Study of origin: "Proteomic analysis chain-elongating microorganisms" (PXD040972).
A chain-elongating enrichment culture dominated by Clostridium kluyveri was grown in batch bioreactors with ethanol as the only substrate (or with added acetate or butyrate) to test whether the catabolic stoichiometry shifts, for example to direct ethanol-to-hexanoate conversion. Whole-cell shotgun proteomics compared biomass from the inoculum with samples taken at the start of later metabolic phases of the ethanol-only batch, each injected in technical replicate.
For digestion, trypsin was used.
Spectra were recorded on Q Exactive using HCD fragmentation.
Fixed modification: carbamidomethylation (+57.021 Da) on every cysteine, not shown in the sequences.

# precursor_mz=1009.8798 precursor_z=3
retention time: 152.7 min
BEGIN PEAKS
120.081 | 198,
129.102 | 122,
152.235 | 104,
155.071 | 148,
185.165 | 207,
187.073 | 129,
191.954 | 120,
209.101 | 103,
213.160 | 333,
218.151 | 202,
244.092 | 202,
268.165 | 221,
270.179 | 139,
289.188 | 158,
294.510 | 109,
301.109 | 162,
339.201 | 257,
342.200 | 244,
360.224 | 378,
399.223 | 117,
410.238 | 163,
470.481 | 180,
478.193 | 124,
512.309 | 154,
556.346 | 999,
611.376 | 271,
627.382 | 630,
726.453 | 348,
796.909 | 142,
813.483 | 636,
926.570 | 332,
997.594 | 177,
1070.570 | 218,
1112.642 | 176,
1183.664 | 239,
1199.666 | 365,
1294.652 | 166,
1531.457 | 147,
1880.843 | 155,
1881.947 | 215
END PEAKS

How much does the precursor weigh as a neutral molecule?
3026.618 Da, the result of (m/z minus 1.00728) times 3.

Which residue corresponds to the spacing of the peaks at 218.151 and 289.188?
Observed 71.037, residue mass 71.037, matched to alanine (A).

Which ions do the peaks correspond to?
218.151 (y2 +AK), 289.188 (y3 +A), 360.224 (y4 +A), 556.346 (y6 +PV), 627.382 (y7 +A), 726.453 (y8 +V), 813.483 (y9 +S), 926.570 (y10 +L), 997.594 (y11 +A), 1112.642 (y12 +D), 1199.666 (y13 +S), 213.160 (b2 +LV), 342.200 (b3 +E), 512.309 (b5 +LG), 611.376 (b6 +V), 1070.570 (b11), 1183.664 (b12 +L), 129.102 (y1-H2O), 185.165 (a2), 187.073 (int GE), 244.092 (int GGE), 268.165 (int VAP), 339.201 (int APVA), 399.223 (int VELG), 410.238 (int PVAAA), 120.081 (imm(F))

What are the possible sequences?
LVELGVSASDVLVVGGEGFSDALSVAPVAAAK, probability 98%